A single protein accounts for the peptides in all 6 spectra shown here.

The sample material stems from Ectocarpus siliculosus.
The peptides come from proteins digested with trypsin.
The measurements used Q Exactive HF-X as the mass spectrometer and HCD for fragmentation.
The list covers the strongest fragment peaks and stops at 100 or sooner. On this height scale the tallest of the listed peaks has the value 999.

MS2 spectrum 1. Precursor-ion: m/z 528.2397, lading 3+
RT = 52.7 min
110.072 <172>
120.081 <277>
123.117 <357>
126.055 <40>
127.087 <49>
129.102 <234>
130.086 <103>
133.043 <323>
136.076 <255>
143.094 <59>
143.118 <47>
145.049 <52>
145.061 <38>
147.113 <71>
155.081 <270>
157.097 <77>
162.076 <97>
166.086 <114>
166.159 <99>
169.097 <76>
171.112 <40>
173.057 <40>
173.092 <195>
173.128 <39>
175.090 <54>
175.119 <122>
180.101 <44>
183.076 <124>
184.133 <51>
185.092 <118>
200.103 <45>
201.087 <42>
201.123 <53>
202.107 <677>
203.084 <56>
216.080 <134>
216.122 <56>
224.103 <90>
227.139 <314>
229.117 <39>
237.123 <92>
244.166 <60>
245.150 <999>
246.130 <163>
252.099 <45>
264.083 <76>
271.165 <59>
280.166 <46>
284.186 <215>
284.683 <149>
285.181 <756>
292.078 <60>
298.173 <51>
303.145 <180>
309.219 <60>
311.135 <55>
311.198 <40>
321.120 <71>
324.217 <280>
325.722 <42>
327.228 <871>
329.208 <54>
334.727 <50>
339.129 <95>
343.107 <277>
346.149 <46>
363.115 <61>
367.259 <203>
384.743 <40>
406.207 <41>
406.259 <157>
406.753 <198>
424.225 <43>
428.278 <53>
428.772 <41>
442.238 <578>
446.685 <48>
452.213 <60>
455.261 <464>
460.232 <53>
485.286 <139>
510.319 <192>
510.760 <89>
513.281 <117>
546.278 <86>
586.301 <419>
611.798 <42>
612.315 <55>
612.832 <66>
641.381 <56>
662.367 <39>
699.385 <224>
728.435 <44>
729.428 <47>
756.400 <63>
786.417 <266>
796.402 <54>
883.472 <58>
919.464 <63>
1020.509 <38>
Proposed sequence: EAC(cam)MATYDKPIHF (confidence 0.99)
Peaks accounted for:
110.072  immonium H
120.081  immonium F
133.043  immonium C(cam)
136.076  immonium Y
166.086  y1
173.092  a2
183.076  b2-H2O
201.087  b2
303.145  y2
343.107  b3-H2O
460.232  y7++
510.760  y8++
513.281  y4
546.278  y9++
611.798  y10++
641.381  y5
756.400  y6
919.464  y7
1020.509  y8

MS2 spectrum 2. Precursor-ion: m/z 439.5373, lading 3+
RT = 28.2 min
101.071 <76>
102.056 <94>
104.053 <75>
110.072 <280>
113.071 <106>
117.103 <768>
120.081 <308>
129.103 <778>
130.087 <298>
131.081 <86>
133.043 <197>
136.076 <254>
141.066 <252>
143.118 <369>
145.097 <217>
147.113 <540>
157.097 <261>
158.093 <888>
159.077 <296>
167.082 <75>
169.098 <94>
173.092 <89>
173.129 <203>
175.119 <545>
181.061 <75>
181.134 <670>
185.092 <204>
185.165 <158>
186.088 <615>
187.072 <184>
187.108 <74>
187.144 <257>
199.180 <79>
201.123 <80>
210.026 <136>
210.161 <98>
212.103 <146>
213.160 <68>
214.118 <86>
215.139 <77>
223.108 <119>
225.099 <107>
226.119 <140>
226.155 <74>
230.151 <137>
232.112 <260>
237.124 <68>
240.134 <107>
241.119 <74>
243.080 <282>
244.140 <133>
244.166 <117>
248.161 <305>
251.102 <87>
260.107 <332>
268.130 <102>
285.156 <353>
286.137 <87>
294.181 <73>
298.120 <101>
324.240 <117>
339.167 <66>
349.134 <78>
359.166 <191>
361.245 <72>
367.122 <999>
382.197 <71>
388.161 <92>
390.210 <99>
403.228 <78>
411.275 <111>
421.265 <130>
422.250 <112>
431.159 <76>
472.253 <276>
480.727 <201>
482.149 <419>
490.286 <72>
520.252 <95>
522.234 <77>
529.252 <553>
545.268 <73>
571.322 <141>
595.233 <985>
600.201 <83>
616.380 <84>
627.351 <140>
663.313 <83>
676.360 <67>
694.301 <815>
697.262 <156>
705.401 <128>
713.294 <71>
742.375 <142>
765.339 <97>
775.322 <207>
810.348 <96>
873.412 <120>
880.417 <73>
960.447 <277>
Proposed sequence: VC(cam)PSMDHEITK (confidence 0.99)
Peaks accounted for:
102.056  immonium E
104.053  immonium M
110.072  immonium H
129.103  y1-H2O
130.087  y1-NH3
133.043  immonium C(cam)
147.113  y1
230.151  y2-H2O
232.112  a2
248.161  y2
260.107  b2
361.245  y3
480.727  y8++
490.286  y4
520.252  y9-H2O++
529.252  y9++
627.351  y5
742.375  y6
873.412  y7
960.447  y8

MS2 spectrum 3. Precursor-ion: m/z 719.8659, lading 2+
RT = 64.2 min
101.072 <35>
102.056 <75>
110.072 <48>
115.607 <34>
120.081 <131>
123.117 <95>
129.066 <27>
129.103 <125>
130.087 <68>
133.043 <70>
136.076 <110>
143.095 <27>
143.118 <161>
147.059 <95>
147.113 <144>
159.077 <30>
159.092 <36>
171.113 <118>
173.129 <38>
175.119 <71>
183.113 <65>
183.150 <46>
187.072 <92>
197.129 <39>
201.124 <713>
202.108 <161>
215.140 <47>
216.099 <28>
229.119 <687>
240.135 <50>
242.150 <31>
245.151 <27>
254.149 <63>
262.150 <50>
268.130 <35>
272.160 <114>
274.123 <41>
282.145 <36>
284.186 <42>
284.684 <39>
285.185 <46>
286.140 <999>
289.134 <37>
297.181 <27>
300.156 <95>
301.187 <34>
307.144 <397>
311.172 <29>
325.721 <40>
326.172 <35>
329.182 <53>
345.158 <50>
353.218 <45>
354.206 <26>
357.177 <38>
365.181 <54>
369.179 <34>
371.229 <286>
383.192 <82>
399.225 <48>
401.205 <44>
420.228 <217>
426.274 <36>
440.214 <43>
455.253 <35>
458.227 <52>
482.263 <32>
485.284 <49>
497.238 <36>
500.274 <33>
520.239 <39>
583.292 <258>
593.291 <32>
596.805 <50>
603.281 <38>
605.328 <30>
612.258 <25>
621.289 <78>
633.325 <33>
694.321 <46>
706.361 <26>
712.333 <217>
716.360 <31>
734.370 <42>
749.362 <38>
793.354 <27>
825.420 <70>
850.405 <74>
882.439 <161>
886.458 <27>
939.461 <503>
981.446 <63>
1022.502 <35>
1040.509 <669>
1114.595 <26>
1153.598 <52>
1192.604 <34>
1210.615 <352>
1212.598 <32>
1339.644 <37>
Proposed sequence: VEGLTGGIEYLC(cam)K (confidence 0.99)
Peaks accounted for:
102.056  immonium E
129.103  y1-H2O
130.087  y1-NH3
133.043  immonium C(cam)
136.076  immonium Y
143.118  internal GL-CO
147.113  y1
159.077  internal TG
171.113  internal GL
187.072  internal EG
197.129  internal LT-H2O
201.124  a2
215.140  internal LT
216.099  internal TGG
229.119  b2
254.149  internal GLT-H2O
268.130  b3-H2O
272.160  internal GLT
274.123  internal LC(cam)
282.145  internal EGL-H2O
286.140  b3
289.134  y2-H2O
300.156  internal EGL
307.144  y2
329.182  internal GLTG
357.177  internal GGIE
371.229  a4
399.225  b4
401.205  internal EGLT
420.228  y3
482.263  b5-H2O
500.274  b5
583.292  y4
596.805  y11-H2O++
694.321  y5-H2O
712.333  y5
825.420  y6
882.439  y7
939.461  y8
1022.502  y9-H2O
1040.509  y9
1153.598  y10
1192.604  y11-H2O
1210.615  y11

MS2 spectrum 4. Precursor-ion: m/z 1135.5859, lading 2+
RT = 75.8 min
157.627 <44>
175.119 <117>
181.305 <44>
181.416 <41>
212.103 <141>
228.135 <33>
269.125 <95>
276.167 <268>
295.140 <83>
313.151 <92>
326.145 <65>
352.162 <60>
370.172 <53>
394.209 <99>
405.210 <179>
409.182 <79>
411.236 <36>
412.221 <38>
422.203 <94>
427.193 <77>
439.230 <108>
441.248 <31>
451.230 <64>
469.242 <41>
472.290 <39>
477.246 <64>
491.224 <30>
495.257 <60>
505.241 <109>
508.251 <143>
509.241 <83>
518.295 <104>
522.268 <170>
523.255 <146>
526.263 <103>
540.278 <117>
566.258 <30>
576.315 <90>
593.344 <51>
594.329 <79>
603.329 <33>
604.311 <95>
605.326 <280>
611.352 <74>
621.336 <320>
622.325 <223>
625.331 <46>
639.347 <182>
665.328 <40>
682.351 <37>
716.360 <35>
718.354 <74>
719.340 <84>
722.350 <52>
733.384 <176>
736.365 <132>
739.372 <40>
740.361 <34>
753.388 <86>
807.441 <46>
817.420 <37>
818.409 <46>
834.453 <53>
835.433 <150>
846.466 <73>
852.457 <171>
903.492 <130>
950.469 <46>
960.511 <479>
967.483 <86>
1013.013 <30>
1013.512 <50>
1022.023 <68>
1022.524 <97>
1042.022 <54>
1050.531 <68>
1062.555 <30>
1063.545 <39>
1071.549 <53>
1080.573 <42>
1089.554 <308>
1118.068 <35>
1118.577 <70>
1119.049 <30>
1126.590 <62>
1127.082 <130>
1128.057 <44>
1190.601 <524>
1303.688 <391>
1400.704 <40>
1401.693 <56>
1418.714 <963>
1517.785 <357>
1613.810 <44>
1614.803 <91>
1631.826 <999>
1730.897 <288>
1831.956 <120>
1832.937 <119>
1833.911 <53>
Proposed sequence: LGGPNTVNVDLTEGGLQSLETR (confidence 0.99)
Peaks accounted for:
175.119  y1
212.103  internal PN
228.135  b3
269.125  internal GPN
276.167  y2
295.140  internal PNT-H2O
313.151  internal PNT
326.145  internal GGPN
370.172  internal GPNT
405.210  y3
411.236  a5
412.221  internal PNTV
422.203  b5-NH3
439.230  b5
518.295  y4
522.268  b6-H2O
523.255  b6-NH3
526.263  internal PNTVN
540.278  b6
605.326  y5
611.352  a7
621.336  b7-H2O
622.325  b7-NH3
625.331  internal PNTVNV
639.347  b7
716.360  y6-NH3
733.384  y6
736.365  b8-NH3
753.388  b8
834.453  b9-H2O
835.433  b9-NH3
846.466  y7
852.457  b9
903.492  y8
960.511  y9
967.483  b10
1013.013  y19-H2O++
1013.512  y19-NH3++
1022.023  y19++
1022.524  y19++ iso1
1042.022  y20-NH3++
1050.531  y20++
1062.555  b11-H2O
1063.545  b11-NH3
1071.549  y10-H2O
1080.573  b11
1089.554  y10
1126.590  precursor-H2O++
1127.082  precursor-NH3++
1190.601  y11
1303.688  y12
1400.704  y13-H2O
1401.693  y13-NH3
1418.714  y13
1517.785  y14
1613.810  y15-H2O
1614.803  y15-NH3
1631.826  y15
1730.897  y16
1831.956  y17

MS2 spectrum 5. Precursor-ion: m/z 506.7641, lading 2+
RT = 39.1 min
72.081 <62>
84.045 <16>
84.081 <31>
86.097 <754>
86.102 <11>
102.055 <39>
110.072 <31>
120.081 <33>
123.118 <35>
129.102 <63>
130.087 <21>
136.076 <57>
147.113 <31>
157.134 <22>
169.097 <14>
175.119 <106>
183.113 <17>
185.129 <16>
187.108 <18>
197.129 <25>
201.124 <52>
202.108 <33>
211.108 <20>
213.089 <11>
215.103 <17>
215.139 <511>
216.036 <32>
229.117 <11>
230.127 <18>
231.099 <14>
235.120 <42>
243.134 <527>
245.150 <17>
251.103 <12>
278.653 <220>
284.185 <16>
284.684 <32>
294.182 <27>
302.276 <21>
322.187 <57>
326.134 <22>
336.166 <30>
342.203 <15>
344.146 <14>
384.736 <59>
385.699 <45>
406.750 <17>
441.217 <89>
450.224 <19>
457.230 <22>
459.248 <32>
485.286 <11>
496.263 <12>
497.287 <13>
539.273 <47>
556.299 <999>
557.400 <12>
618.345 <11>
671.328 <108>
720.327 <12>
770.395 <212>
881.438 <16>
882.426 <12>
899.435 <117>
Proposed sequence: IEVDPHFR (confidence 0.99)
Peaks accounted for:
72.081  immonium V
84.045  immonium E-H2O
86.097  immonium L/I
102.055  immonium E
110.072  immonium H
120.081  immonium F
175.119  y1
187.108  internal VD-CO
201.124  internal EV-CO
211.108  internal EV-H2O
213.089  internal DP
215.103  internal VD
215.139  a2
229.117  internal EV
235.120  internal PH
243.134  b2
278.653  y4++
322.187  y2
326.134  internal EVD-H2O
336.166  y5++
342.203  b3
344.146  internal EVD
385.699  y6++
441.217  y7-H2O++
450.224  y7++
457.230  b4
459.248  y3
539.273  y4-NH3
556.299  y4
671.328  y5
770.395  y6
899.435  y7

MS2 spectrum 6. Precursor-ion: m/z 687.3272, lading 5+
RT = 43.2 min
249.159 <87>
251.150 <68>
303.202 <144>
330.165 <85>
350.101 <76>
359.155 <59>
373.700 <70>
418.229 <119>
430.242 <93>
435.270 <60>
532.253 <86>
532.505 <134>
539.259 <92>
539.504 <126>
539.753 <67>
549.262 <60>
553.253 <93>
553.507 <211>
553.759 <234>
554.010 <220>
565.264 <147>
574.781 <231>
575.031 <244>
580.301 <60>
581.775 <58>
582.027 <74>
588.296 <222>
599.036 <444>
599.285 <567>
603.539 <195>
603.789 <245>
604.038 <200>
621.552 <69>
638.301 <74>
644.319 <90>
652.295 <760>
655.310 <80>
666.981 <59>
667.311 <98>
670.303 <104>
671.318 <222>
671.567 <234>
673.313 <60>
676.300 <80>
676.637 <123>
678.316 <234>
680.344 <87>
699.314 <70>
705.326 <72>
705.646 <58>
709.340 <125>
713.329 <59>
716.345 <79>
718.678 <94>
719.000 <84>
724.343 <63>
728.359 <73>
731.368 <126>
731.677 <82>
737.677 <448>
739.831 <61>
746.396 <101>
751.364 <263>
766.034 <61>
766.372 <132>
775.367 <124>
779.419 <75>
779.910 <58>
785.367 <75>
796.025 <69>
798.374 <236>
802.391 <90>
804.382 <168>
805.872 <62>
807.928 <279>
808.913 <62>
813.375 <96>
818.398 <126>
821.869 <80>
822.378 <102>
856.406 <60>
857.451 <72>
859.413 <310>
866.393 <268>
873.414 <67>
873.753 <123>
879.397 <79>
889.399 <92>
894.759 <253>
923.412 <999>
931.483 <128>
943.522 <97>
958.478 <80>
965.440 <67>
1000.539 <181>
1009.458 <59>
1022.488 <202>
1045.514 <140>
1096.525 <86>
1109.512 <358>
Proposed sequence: ALLHSSHLYHEATHNM(ox)ASHGISVGDVSM(ox)DVGK (confidence 0.99)
Peaks accounted for:
303.202  y3
350.101  internal SM(ox)D
359.155  internal SVGD
373.700  b7++
418.229  y4
430.242  b8++
435.270  b4
565.264  y5
580.301  b10++
588.296  y6-CH4SO
652.295  y6
680.344  b12++
718.678  b19+++
737.677  b20+++
746.396  b7
751.364  y7
775.367  b21+++
802.391  y8-CH4SO
804.382  b22+++
856.406  b15++
859.413  y9-CH4SO
866.393  y8
894.759  b25+++
923.412  y9
958.478  y10-CH4SO
965.440  b17++
1022.488  y10
1045.514  y11-CH4SO
1109.512  y11

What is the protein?
Dihydrolipoyl dehydrogenase (GCSL, D8LBF4).

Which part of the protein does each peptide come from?
ALLHSSHLYHEATHNMASHGISVGDVSMDVGK (85-116), VEGLTGGIEYLCK (125-137), LGGPNTVNVDLTEGGLQSLETR (150-171), VCPSMDHEITK (244-254), IEVDPHFR (331-338), EACMATYDKPIHF (490-502).

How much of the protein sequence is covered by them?
99 of 502 residues (20%).